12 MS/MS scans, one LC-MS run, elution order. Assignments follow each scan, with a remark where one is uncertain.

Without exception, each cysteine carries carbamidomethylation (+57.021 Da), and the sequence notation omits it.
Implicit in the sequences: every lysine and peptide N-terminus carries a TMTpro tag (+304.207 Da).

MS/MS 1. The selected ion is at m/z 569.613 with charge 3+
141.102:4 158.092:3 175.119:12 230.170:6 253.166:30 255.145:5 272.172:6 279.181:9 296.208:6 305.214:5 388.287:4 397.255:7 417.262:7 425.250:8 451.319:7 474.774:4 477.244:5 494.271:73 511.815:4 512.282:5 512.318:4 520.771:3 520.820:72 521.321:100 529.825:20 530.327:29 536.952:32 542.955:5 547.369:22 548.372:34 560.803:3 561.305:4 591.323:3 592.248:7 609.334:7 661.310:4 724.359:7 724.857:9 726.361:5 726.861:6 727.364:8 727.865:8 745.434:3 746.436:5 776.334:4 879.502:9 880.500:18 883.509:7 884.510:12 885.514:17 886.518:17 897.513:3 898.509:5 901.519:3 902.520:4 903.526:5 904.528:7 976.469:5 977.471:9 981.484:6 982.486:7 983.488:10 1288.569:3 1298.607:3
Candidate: GDS[+79.9663]DDEKPR
Match confidence: strong, 90%
Mods: phosphorylation on S3 | Molecular formula: C55[13C]14H114N15[15N]4O28P | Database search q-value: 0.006
Fragment annotation: 175.119 (y1); 272.172 (y2); 417.262 (y4 2+); 474.774 (y5 2+); 158.092 (y1-NH3); 255.145 (y2-NH3); 661.310 (b4-H3PO4); 776.334 (b5-H3PO4); 536.952 (prec-H3PO4 3+); 305.214 (whole tag)

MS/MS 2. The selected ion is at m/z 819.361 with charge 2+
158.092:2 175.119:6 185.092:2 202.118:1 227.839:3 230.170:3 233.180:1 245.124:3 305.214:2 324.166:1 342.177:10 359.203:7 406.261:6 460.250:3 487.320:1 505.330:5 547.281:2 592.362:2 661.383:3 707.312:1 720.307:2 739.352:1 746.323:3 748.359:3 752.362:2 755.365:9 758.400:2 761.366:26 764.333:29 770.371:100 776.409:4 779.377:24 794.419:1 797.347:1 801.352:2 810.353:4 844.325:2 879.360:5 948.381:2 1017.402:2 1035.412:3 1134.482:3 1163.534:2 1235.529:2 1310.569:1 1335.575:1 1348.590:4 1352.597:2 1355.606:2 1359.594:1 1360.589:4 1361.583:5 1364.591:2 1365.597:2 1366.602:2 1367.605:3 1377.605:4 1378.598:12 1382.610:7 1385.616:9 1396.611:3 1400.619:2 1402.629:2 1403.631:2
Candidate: TVSS[+79.9663]DGCSTPSR
Match confidence: very strong, 98%
Mods: phosphorylation on S4 | Molecular formula: C55[13C]7H106N17[15N]2O28PS | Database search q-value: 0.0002
Fragment annotation: 175.119 (y1); 359.203 (y3); 460.250 (y4); 547.281 (y5); 707.312 (y6); 764.333 (y7); 879.360 (y8); 406.261 (b1); 505.330 (b2); 592.362 (b3); 158.092 (y1-NH3); 245.124 (y2-NH3); 342.177 (y3-NH3); 746.323 (y7-H2O); 948.381 (y9-H3PO4); 1035.412 (y10-H3PO4); 1134.482 (y11-H3PO4); 487.320 (b2-H2O); 661.383 (b4-H3PO4); 776.409 (b5-H3PO4); 770.371 (prec-H3PO4 2+); 810.353 (prec-H2O 2+); 185.092 (int PS); 305.214 (whole tag)

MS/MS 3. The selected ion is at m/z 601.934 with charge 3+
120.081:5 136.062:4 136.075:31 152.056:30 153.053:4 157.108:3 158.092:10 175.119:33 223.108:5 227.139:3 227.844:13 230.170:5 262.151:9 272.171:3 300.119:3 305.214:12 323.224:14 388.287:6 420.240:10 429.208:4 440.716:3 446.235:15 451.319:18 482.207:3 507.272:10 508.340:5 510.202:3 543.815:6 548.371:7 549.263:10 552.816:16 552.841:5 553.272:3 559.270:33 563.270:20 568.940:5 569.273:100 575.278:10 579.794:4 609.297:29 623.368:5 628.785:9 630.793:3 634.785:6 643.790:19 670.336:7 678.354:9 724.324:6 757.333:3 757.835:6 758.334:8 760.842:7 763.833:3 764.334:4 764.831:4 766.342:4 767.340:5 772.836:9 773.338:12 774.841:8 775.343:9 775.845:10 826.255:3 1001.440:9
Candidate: DSYSS[+79.9663]RDYPSSR
Match confidence: weak, 60%
Also possible: DSYS[+79.9663]SRDYPSSR [weak, 40%]
Fragment annotation under the best match: 175.119 (y1); 262.151 (y2); 446.235 (y4); 609.297 (y5); 724.324 (y6); 440.716 (y7 2+); 420.240 (b1); 507.272 (b2); 670.336 (b3); 157.108 (y1-H2O); 158.092 (y1-NH3); 429.208 (y4-NH3); 643.790 (y11-H3PO4 2+); 549.263 (b7-H3PO4 2+); 630.793 (b8-H3PO4 2+); 569.273 (prec-H3PO4 3+); 136.075 (Imm-Y); 305.214 (whole tag)

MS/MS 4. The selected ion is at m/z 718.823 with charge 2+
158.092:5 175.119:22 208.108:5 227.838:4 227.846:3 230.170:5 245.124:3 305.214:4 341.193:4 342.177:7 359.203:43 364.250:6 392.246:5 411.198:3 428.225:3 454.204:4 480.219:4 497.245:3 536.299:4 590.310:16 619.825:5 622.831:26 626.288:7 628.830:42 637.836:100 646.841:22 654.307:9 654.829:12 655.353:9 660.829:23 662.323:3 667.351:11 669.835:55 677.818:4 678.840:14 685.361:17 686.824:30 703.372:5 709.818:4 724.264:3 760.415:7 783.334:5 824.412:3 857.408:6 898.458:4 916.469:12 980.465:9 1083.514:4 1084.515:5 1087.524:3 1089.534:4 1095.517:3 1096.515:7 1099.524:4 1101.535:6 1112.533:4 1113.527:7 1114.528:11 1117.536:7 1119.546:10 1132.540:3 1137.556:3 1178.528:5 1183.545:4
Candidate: SM[+15.9949]DLGSS[+79.9663]PSR
Match confidence: strong, 95%
Mods: oxidation on M2 and phosphorylation on S7 | Molecular formula: C48[13C]7H95N14[15N]2O24PS | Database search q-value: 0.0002
Fragment annotation: 175.119 (y1); 359.203 (y3); 783.334 (y7); 392.246 (b1); 654.307 (b3); 824.412 (b5); 158.092 (y1-NH3); 245.124 (y2-NH3); 341.193 (y3-H2O); 342.177 (y3-NH3); 428.225 (y4-H3PO4); 685.361 (y7-H3PO4); 590.310 (b3-CH4SO); 760.415 (b5-CH4SO); 980.465 (b7-H3PO4); 364.250 (a1); 669.835 (prec-H3PO4 2+); 686.824 (prec-CH4SO 2+); 709.818 (prec-H2O 2+); 305.214 (whole tag)

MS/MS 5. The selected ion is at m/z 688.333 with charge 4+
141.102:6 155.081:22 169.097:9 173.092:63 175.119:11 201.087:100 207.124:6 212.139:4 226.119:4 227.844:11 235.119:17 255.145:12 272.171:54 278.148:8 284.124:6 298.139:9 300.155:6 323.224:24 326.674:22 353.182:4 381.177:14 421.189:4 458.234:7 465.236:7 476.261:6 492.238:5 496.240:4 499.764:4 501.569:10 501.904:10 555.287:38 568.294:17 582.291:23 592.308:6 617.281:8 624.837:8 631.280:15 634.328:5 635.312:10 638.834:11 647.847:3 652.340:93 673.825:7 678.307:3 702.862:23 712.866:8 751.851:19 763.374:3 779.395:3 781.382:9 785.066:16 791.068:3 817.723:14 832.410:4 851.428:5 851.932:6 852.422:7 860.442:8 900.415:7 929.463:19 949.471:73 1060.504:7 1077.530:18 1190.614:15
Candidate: AEVPGATGGDS[+79.9663]PHLQPAEPPGEPR
Match confidence: moderate, 70%
Also possible: AEVPGAT[+79.9663]GGDSPHLQPAEPPGEPR [very weak, 15%]
Fragment annotation under the best match: 175.119 (y1); 272.171 (y2); 458.234 (y4); 555.287 (y5); 278.148 (y5 2+); 652.340 (y6); 326.674 (y6 2+); 781.382 (y7); 852.422 (y8); 949.471 (y9); 1077.530 (y10); 1190.614 (y11); 712.866 (y13 2+); 255.145 (y2-NH3); 634.328 (y6-H2O); 635.312 (y6-NH3); 763.374 (y7-H2O); 1060.504 (y10-NH3); 141.102 (int PA-CO); 155.081 (int PG); 169.097 (int PA); 173.092 (int AT); 201.087 (int AE); 207.124 (int PH-CO); 226.119 (int QP); 235.119 (int PH); 284.124 (int PGE); 298.139 (int PAE); 381.177 (int EPPG); 476.261 (int PHLQ)

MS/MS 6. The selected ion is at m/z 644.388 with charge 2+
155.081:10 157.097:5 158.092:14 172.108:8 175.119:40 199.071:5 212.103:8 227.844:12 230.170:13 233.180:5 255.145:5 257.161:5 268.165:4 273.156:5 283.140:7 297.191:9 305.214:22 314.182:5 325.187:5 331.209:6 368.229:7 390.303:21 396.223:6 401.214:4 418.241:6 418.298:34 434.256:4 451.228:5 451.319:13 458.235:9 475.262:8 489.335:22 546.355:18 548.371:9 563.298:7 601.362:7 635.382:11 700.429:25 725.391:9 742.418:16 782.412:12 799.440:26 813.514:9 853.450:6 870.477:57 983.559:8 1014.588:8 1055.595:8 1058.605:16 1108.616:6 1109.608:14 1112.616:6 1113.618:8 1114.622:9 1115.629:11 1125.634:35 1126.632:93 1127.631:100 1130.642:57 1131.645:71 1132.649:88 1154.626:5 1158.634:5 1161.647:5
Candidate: IAGPGLGSGVR
Match confidence: very strong, 99%
Mods: only the fixed ones | Molecular formula: C50[13C]7H99N15[15N]2O16 | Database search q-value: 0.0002
Fragment annotation: 175.119 (y1); 331.209 (y3); 418.241 (y4); 475.262 (y5); 742.418 (y8); 799.440 (y9); 870.477 (y10); 418.298 (b1); 489.335 (b2); 546.355 (b3); 700.429 (b5); 813.514 (b6); 1014.588 (b9); 158.092 (y1-NH3); 257.161 (y2-NH3); 314.182 (y3-NH3); 401.214 (y4-NH3); 458.235 (y5-NH3); 725.391 (y8-NH3); 782.412 (y9-NH3); 853.450 (y10-NH3); 390.303 (a1); 635.382 (prec-H2O 2+); 212.103 (int GPG); 268.165 (int PGL); 283.140 (int AGPG); 325.187 (int GPGL); 305.214 (whole tag)

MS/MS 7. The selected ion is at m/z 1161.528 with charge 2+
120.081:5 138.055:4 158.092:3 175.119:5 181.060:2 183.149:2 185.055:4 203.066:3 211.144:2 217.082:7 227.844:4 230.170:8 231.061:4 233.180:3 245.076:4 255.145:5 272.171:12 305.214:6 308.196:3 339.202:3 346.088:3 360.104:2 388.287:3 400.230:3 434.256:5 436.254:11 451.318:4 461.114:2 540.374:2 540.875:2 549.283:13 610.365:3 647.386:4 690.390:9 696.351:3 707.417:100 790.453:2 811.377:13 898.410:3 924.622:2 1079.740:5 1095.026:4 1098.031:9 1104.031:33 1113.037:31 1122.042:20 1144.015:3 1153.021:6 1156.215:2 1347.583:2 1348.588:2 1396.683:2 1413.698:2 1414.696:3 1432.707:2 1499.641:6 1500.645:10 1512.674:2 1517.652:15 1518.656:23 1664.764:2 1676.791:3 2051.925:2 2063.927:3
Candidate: EDFDSTSSSSST[+79.9663]PPLQPR
Match confidence: strong, 90%
Mods: phosphorylation on T12 | Molecular formula: C88[13C]7H150N23[15N]2O40P
Fragment annotation: 175.119 (y1); 272.171 (y2); 400.230 (y3); 610.365 (y5); 707.417 (y6); 434.256 (b1); 549.283 (b2); 696.351 (b3); 811.377 (b4); 898.410 (b5); 1347.583 (b10); 158.092 (y1-NH3); 255.145 (y2-NH3); 690.390 (y6-NH3); 790.453 (y7-H3PO4); 1413.698 (y14-H3PO4); 1517.652 (b12-H3PO4); 1153.021 (prec-NH3 2+); 183.149 (int PL-CO); 185.055 (int DS-H2O); 203.066 (int DS); 211.144 (int PL); 308.196 (int PPL); 339.202 (int PLQ); 436.254 (int PPLQ); 120.081 (Imm-F); 305.214 (whole tag); 1348.588 (b10 iso1); 1414.696 (y14-H3PO4 iso1); 1518.656 (b12-H3PO4 iso1)

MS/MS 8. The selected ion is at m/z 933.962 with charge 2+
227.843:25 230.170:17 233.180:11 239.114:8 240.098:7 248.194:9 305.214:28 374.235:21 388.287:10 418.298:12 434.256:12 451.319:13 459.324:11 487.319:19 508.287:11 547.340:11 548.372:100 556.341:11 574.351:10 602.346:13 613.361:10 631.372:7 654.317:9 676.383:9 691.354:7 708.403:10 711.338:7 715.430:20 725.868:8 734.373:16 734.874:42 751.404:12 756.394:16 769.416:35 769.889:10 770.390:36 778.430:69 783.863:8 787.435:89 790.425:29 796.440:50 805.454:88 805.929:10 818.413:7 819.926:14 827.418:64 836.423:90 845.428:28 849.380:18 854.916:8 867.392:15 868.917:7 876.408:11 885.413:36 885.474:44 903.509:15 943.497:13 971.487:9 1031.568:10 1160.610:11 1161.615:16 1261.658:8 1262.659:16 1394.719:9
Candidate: LEENLQETHS[+79.9663]AVL
Match confidence: strong, 90%
Mods: phosphorylation on S10 | Molecular formula: C71[13C]7H129N18[15N]2O30P | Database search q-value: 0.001
Fragment annotation: 418.298 (b1); 547.340 (b2); 676.383 (b3); 790.425 (b4); 903.509 (b5); 1031.568 (b6); 1160.610 (b7); 1261.658 (b8); 508.287 (y5-H3PO4); 691.354 (b9-NH3 2+); 734.373 (b10-H3PO4 2+); 769.889 (b11-H3PO4 2+); 305.214 (whole tag)

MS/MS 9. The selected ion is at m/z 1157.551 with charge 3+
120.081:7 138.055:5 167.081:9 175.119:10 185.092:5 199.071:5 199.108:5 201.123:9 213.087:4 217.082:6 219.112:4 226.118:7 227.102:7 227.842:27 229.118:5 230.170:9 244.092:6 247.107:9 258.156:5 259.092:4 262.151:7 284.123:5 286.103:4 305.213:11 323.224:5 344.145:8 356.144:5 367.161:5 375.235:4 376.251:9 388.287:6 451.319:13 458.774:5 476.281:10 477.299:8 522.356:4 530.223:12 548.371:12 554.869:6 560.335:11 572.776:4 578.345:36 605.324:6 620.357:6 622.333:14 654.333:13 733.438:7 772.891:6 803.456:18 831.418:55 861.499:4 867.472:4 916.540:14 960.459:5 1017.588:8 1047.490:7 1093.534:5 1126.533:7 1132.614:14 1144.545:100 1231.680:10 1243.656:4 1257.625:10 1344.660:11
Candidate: ATTPQLTDVS[+79.9663]EDLDQQSLPSEPEETLSR
Match confidence: very strong, 98%
Mods: phosphorylation on S10 | Molecular formula: C136[13C]7H234N35[15N]2O60P
Fragment annotation: 175.119 (y1); 262.151 (y2); 375.235 (y3); 476.281 (y4); 605.324 (y5); 831.418 (y7); 960.459 (y8); 1047.490 (y9); 1144.545 (y10); 572.776 (y10 2+); 1257.625 (y11); 1344.660 (y12); 376.251 (b1); 477.299 (b2); 578.345 (b3); 803.456 (b5); 916.540 (b6); 1017.588 (b7); 1132.614 (b8); 1231.680 (b9); 1126.533 (y10-H2O); 560.335 (b3-H2O); 167.081 (int PS-H2O); 185.092 (int PS); 199.071 (int TD-H2O); 199.108 (int TP); 201.123 (int SL); 217.082 (int TD); 226.118 (int PQ); 227.102 (int EP); 229.118 (int DL); 244.092 (int DQ); 259.092 (int EE); 344.145 (int DLD); 356.144 (int EPE); 305.213 (whole tag)

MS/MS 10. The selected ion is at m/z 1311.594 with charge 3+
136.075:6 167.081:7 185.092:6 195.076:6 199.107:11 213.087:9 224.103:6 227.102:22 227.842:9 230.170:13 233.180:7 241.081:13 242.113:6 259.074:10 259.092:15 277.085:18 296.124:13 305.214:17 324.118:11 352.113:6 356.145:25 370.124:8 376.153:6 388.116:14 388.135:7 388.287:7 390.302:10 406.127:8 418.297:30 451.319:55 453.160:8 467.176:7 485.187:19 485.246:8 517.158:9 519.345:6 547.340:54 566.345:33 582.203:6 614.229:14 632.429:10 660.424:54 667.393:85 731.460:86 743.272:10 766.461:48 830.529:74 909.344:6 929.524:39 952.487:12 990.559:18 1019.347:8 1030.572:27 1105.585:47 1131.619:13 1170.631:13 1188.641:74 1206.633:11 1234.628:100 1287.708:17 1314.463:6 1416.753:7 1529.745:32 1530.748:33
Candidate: LELAVCDEPS[+79.9663]EPEEEEEM[+15.9949]EVGTTYVTDK
Match confidence: very strong, 99%
Mods: phosphorylation on S10 and oxidation on M18 | Molecular formula: C151[13C]14H261N32[15N]4O67PS2 | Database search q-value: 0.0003
Fragment annotation: 451.319 (y1); 566.345 (y2); 667.393 (y3); 766.461 (y4); 929.524 (y5); 1030.572 (y6); 1131.619 (y7); 1188.641 (y8); 1287.708 (y9); 1416.753 (y10); 418.297 (b1); 547.340 (b2); 660.424 (b3); 731.460 (b4); 830.529 (b5); 990.559 (b6); 1105.585 (b7); 1234.628 (b8); 1170.631 (y8-H2O); 1529.745 (b11-H3PO4); 390.302 (a1); 519.345 (a2); 632.429 (a3); 1206.633 (a8); 199.107 (int EP-CO); 227.102 (int EP); 241.081 (int EE-H2O); 259.074 (int EM[+15.9949]-H2O); 259.092 (int EE); 277.085 (int EM[+15.9949]); 356.145 (int EPE); 370.124 (int EEE-H2O); 376.153 (int M[+15.9949]EV); 388.116 (int EEM[+15.9949]-H2O); 388.135 (int EEE); 406.127 (int EEM[+15.9949]); 485.187 (int EPEE); 614.229 (int PEEEE); 743.272 (int PEEEEE); 136.075 (Imm-Y); 305.214 (whole tag); 1530.748 (b11-H3PO4 iso1)

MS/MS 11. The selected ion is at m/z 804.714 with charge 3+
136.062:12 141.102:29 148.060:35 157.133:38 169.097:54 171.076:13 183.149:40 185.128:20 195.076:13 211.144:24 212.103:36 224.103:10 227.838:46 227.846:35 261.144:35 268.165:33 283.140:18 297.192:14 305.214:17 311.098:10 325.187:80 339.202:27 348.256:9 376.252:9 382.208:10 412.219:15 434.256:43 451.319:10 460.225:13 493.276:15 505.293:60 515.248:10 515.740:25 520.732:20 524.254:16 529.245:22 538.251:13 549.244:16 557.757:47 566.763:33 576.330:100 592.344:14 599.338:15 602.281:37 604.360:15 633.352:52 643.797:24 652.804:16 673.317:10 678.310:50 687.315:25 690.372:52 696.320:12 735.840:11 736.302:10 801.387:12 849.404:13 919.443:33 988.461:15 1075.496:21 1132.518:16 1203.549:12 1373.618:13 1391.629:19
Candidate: EAAGGNDS[+79.9663]SGATSPINPAVALE
Match confidence: moderate, 65%
Also possible: EAAGGNDSS[+79.9663]GATSPINPAVALE [very weak, 35%]
Fragment annotation under the best match: 148.060 (y1); 261.144 (y2); 599.338 (y6); 434.256 (b1); 505.293 (b2); 576.330 (b3); 633.352 (b4); 690.372 (b5); 919.443 (b7); 988.461 (b8-H3PO4); 1075.496 (b9-H3PO4); 1132.518 (b10-H3PO4); 1203.549 (b11-H3PO4); 1391.629 (b13-H3PO4); 268.165 (int PAV); 283.140 (int NPA); 325.187 (int PIN); 339.202 (int PAVA); 382.208 (int NPAV); 412.219 (int SPIN); 493.276 (int PINPA); 592.344 (int PINPAV); 305.214 (whole tag)

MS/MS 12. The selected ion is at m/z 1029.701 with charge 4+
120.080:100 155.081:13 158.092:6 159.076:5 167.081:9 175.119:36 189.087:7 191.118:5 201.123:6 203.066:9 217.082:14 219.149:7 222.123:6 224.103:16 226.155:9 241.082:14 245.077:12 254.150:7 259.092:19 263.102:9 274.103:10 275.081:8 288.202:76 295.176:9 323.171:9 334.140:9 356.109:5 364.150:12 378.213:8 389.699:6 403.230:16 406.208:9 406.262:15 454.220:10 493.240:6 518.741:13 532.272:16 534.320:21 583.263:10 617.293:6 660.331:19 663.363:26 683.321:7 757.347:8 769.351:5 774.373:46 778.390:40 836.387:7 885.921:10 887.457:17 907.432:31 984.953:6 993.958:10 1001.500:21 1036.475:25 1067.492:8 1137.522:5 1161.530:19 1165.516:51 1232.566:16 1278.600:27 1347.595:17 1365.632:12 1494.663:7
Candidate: TQEDEEEISTS[+79.9663]PGVSEFVSDAFDACNLNQEDLR
Match confidence: moderate, 65%
Also possible: TQEDEEEISTSPGVS[+79.9663]EFVSDAFDACNLNQEDLR [very weak, 15%]; TQEDEEEISTSPGVSEFVS[+79.9663]DAFDACNLNQEDLR [very weak, 15%]
Fragment annotation under the best match: 175.119 (y1); 288.202 (y2); 403.230 (y3); 532.272 (y4); 660.331 (y5); 774.373 (y6); 887.457 (y7); 1001.500 (y8); 1161.530 (y9); 1232.566 (y10); 1347.595 (y11); 1494.663 (y12); 406.262 (b1); 534.320 (b2); 663.363 (b3); 778.390 (b4); 907.432 (b5); 1036.475 (b6); 1165.516 (b7); 1278.600 (b8); 1365.632 (b9); 158.092 (y1-NH3); 757.347 (y6-NH3); 1137.522 (a7); 155.081 (int PG); 189.087 (int ST); 201.123 (int IS); 203.066 (int SD); 217.082 (int SE); 241.082 (int EE-H2O); 245.077 (int ED); 254.150 (int PGV); 259.092 (int EE); 263.102 (int FD); 274.103 (int SDA); 275.081 (int CN); 334.140 (int DAF); 364.150 (int SEF); 617.293 (int PGVSEF); 120.080 (Imm-F)

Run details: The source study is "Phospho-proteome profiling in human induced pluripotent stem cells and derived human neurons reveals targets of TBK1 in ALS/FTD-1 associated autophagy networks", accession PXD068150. The sample is from Homo sapiens. Sample details: method: TMTpro 18-plex, Orbitrap HCD MS2. Protease for the digest: trypsin. The peptide ions were fragmented by HCD.